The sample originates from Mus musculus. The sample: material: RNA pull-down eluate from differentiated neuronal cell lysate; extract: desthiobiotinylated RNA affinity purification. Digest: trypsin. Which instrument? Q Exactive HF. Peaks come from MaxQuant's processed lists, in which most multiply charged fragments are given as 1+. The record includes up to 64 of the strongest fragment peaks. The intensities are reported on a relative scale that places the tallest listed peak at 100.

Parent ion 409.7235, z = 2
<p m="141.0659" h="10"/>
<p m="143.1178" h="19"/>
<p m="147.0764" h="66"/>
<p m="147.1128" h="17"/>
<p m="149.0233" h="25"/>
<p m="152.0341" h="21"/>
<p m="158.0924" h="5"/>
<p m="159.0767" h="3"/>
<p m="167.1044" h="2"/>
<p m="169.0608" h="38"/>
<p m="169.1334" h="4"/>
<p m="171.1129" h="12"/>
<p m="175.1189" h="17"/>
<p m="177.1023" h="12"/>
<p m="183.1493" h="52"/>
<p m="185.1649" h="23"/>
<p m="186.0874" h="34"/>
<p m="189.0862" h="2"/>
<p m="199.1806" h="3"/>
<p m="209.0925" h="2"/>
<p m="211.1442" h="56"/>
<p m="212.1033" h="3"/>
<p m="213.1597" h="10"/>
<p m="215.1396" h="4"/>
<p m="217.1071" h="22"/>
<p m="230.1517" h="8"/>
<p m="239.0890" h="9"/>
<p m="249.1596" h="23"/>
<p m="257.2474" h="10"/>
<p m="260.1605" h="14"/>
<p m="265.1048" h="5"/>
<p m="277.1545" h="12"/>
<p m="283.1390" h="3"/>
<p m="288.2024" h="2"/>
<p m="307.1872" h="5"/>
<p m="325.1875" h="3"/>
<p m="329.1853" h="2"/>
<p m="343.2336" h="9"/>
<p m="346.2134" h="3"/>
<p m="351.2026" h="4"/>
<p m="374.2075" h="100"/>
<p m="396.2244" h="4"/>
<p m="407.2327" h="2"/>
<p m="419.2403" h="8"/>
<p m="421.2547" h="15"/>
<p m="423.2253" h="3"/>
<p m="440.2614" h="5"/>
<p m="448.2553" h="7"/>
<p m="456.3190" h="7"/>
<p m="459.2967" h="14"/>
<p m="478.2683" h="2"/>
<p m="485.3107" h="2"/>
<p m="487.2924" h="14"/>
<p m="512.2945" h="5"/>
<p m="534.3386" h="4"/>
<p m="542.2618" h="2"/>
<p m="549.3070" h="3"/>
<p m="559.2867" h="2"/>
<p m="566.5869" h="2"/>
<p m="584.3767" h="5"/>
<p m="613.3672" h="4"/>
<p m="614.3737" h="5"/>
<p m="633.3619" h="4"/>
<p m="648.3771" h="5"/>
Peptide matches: {"GQPIYIQ": "fairly confident, 95%"}
Modifications: none
Formula: C38H59N9O11
Error: -1.2 ppm
Explained intensity: 36%
Neutral mass: 817.432 Da
Specificity: one end was not made by the enzyme
Identified fragments: {"374.21": "internal-PIY", "147.08": "y1", "169.06": "b2-17", "186.09": "b2", "260.16": "y2", "487.29": "internal-PIYI", "158.09": "a2", "396.22": "b4", "633.36": "y5", "283.14": "b3", "423.23": "y3", "559.29": "b5", "542.26": "b5-17"}